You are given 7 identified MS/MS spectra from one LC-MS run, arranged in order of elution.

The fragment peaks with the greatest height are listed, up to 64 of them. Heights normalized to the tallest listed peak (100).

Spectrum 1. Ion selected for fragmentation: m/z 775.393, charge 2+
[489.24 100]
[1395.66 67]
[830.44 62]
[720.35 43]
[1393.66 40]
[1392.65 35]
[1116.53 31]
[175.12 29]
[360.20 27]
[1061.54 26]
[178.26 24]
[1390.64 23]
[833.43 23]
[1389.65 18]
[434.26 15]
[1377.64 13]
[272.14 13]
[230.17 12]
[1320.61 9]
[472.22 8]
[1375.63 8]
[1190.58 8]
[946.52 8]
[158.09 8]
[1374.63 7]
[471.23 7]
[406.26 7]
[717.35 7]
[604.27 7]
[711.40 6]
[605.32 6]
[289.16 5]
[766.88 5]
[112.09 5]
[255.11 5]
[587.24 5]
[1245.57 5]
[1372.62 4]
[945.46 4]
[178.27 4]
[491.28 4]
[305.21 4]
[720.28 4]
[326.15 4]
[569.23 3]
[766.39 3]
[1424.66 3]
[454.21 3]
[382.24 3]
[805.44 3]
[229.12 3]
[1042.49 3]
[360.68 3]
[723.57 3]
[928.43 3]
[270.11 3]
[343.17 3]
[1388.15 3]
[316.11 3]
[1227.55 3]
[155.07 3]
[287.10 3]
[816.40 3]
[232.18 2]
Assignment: (+304.21)-EGNDILDEANR - almost certain, 99%
Calculated monoisotopic mass: 1548.7705 Da
Cleavages seen: 10 of 10
Protein's organism: Mus musculus
Labelled peaks: {"y1": 175.12, "y2": 289.16, "y3": 360.20, "y4": 489.24, "y5": 604.27, "y6": 717.35, "y7": 830.44, "y8": 945.46, "y10": 1116.53, "b1": 434.26, "b2": 491.28, "b3": 605.32, "b4": 720.35, "b5": 833.43, "b6": 946.52, "b7": 1061.54, "b8": 1190.58, "y1-NH3": 158.09, "y2-NH3": 272.14, "y3-NH3": 343.17, "y4-H2O": 471.23, "y4-NH3": 472.22, "y5-NH3": 587.24, "y8-NH3": 928.43, "y9-NH3": 1042.49, "b5-NH3": 816.40, "a1": 406.26, "a5": 805.44, "precursor-H2O++": 766.39, "precursor-NH3++": 766.88, "int. DI": 229.12, "int. GND": 287.10, "int. DEA": 316.11, "imm. R-NH3": 112.09, "whole tag": 305.21}

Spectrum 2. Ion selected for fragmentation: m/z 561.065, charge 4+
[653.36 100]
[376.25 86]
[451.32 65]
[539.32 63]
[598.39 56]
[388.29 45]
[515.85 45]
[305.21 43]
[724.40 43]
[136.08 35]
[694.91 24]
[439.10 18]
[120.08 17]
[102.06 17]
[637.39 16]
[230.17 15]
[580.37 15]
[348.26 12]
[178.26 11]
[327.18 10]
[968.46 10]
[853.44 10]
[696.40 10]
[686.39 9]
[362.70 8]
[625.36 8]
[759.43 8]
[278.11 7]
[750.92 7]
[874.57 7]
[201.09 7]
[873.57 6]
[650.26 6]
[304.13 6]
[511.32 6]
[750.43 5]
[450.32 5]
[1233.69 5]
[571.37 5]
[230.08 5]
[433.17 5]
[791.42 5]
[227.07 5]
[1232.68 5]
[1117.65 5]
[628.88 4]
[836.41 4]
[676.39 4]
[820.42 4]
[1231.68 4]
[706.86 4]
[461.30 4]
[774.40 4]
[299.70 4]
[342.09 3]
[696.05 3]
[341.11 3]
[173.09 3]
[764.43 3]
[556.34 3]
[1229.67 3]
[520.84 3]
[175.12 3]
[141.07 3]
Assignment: (+304.21)-AYNAEDNEK(+304.21)FK(+304.21) - almost certain, 99%
Calculated monoisotopic mass: 2240.2259 Da
Cleavages seen: 10 of 10
Protein's organism: Mus musculus
Labelled peaks: {"y1": 451.32, "y2": 598.39, "y2++": 299.70, "y3++": 515.85, "y4++": 580.37, "y5++": 637.39, "y6++": 694.91, "y7++": 759.43, "b1": 376.25, "b2": 539.32, "b3": 653.36, "b4": 724.40, "b5": 853.44, "b6": 968.46, "y4-H2O++": 571.37, "y5-NH3++": 628.88, "y6-NH3++": 686.39, "y7-H2O++": 750.43, "y7-NH3++": 750.92, "b5-NH3": 836.41, "a1": 348.26, "a2": 511.32, "a3": 625.36, "a4": 696.40, "int. AE-CO": 173.09, "int. AE": 201.09, "int. DN": 230.08, "int. YN": 278.11, "int. NEK(+304.21)": 676.39, "int. DNEK(+304.21)": 791.42, "imm. E": 102.06, "imm. F": 120.08, "imm. Y": 136.08, "whole tag": 305.21}

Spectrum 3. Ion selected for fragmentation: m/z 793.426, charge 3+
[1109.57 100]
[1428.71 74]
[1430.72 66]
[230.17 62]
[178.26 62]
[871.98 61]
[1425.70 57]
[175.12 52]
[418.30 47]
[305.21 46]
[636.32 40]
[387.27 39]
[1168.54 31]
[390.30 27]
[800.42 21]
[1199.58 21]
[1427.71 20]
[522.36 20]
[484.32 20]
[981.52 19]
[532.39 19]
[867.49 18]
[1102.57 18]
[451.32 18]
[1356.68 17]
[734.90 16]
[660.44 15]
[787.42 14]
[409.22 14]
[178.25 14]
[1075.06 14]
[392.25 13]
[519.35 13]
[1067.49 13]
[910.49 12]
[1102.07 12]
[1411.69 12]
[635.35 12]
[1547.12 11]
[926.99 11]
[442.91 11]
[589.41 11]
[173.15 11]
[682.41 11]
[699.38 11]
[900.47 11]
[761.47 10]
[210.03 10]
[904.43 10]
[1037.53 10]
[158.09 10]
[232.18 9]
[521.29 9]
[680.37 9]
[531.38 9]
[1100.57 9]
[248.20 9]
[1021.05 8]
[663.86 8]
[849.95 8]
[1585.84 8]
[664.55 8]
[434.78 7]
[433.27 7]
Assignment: (+304.21)-SEDGSGK(+304.21)GAAMVTAVAYR - almost certain, 99%
Calculated monoisotopic mass: 2377.2557 Da
Cleavages seen: 13 of 17
Protein's organism: Mus musculus
Labelled peaks: {"y1": 175.12, "y3": 409.22, "y6": 680.37, "y8": 910.49, "y9": 981.52, "y11": 1109.57, "y15++": 871.98, "b1": 392.25, "b2": 521.29, "b3": 636.32, "b7++": 635.35, "b8++": 663.86, "b9++": 699.38, "b10++": 734.90, "b11++": 800.42, "b12++": 849.95, "b13++": 900.47, "b16++": 1021.05, "b17++": 1102.57, "y1-NH3": 158.09, "b14-H2O++": 926.99, "precursor-H2O+++": 787.42, "whole tag": 305.21}
Probably co-isolated: (+304.21)-ITYGQC(+57.02)GDVLR/2 at m/z 793.42, with y3 387.27, b2 519.35, b3 682.41, b5 867.49, y8 904.43, y9 1067.49, y10 1168.54, b8 1199.58

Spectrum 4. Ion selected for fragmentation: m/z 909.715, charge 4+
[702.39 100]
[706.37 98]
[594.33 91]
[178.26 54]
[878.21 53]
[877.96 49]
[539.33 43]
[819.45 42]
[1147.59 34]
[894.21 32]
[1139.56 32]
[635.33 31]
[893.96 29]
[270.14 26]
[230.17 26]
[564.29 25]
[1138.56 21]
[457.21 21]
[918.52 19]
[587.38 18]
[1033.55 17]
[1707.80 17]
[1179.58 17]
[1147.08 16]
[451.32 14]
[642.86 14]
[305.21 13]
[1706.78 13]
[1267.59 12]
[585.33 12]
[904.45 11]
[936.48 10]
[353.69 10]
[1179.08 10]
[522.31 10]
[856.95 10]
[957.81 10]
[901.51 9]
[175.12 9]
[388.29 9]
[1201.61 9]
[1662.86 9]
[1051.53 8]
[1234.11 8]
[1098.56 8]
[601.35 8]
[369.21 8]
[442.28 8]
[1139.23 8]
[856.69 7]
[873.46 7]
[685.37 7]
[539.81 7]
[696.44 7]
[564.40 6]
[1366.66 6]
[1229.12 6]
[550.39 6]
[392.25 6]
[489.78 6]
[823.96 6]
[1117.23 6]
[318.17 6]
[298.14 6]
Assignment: (+304.21)-SGDAAIVDM(+15.99)VPGK(+304.21)PM(+15.99)C(+57.02)VESFSDYPPLGR - highly likely, 90%
Calculated monoisotopic mass: 3634.7967 Da
Cleavages seen: 17 of 27
Protein's organism: Mus musculus
Labelled peaks: {"y1": 175.12, "y4": 442.28, "y5": 539.33, "y6": 702.39, "y8": 904.45, "y9": 1051.53, "y10": 1138.56, "y11": 1267.59, "y12": 1366.66, "y18++": 1179.08, "b1": 392.25, "b3": 564.29, "b4": 635.33, "b5": 706.37, "b6": 819.45, "b7": 918.52, "b8": 1033.55, "y5-NH3": 522.31, "y6-NH3": 685.37, "y15-CH4SO": 1706.78, "y18-CH4SO++": 1147.08, "int. PGK(+304.21)": 587.38, "whole tag": 305.21, "y18-CH4SO++ M+1": 1147.59, "y18++ M+1": 1179.58, "y15-CH4SO M+1": 1707.80}

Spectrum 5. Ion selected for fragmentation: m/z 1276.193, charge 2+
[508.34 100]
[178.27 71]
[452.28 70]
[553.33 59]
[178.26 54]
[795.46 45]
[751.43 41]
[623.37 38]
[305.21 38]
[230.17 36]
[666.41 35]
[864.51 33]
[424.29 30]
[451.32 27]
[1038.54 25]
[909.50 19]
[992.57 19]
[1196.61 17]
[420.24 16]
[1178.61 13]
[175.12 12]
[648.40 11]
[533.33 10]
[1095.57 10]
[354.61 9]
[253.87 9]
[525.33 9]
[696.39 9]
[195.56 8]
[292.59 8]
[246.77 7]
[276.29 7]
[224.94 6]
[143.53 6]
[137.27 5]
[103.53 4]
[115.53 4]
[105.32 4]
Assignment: (+304.21)-FTIENEGTYTVQIQDGK(+304.21) - highly likely, 90%
Calculated monoisotopic mass: 2550.3463 Da
Cleavages seen: 14 of 16
Protein's organism: Mus musculus
Labelled peaks: {"y1": 451.32, "y2": 508.34, "y3": 623.37, "y4": 751.43, "y5": 864.51, "y6": 992.57, "b1": 452.28, "b2": 553.33, "b3": 666.41, "b4": 795.46, "b5": 909.50, "b6": 1038.54, "b7": 1095.57, "b8": 1196.61, "b3-H2O": 648.40, "b8-H2O": 1178.61, "a1": 424.29, "a2": 525.33, "whole tag": 305.21}

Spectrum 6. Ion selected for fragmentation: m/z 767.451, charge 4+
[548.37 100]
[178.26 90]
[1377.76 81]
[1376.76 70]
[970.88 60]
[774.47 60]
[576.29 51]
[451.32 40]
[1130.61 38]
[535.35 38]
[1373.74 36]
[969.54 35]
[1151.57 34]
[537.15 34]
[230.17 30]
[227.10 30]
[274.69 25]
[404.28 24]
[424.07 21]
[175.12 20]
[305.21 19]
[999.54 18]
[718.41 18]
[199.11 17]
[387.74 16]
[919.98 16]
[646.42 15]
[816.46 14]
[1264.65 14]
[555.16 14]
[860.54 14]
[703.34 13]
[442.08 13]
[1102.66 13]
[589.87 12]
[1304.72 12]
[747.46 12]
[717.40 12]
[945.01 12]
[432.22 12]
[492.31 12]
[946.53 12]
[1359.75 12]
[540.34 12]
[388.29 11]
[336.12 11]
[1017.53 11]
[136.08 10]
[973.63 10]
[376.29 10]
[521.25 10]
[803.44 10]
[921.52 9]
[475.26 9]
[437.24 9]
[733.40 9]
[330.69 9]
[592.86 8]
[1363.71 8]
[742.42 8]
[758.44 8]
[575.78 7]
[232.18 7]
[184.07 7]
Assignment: (+304.21)-NVK(+304.21)EVLEDFAEDGEK(+304.21)K(+304.21) - highly likely, 90%
Calculated monoisotopic mass: 3065.7391 Da
Cleavages seen: 6 of 15
Labelled peaks: {"y1": 451.32, "y4++": 535.35, "y5++": 592.86, "y11++": 945.01, "b4++": 540.34, "b5++": 589.87, "b6++": 646.42, "b12++": 999.54, "whole tag": 305.21}

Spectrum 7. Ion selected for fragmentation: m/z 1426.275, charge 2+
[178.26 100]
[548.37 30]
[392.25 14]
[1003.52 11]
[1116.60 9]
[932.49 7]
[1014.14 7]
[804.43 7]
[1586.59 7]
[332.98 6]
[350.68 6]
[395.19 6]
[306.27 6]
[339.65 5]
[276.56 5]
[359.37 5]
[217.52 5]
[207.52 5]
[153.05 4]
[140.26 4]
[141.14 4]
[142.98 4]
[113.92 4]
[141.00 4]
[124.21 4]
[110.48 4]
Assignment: (+304.21)-SPWEQAIGSDPELLEALYPK(+304.21) - highly likely, 90%
Calculated monoisotopic mass: 2850.5301 Da
Cleavages seen: 6 of 19
Protein's organism: Mus musculus
Labelled peaks: {"y2": 548.37, "b1": 392.25, "b4": 804.43, "b5": 932.49, "b6": 1003.52, "b7": 1116.60}

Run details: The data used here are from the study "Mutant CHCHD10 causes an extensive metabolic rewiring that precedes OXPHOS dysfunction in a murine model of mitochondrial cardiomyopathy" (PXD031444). Sample species: Mus musculus. Conditions of this sample: material: heart. Proteins were digested with trypsin. Data were collected with HCD fragmentation on Orbitrap Fusion Lumos.